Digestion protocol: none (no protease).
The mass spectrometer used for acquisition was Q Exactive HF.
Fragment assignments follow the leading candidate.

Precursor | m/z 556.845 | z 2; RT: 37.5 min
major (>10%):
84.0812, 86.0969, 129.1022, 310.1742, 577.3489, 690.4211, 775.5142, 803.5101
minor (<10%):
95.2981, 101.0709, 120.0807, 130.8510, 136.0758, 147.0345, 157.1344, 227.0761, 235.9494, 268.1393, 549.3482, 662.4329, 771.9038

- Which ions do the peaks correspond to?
  86.10 is immonium L/I, 84.08 is immonium K-NH3, 690.42 is b6, 803.51 is b7, 775.51 is a7, 577.35 is b5, 310.17 is y2, 268.14 is b2, 136.08 is immonium Y, 549.35 is a5, 662.43 is a6, 101.07 is immonium Q

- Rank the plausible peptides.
  (pyro)-QRVPILLKY, very strong, 99%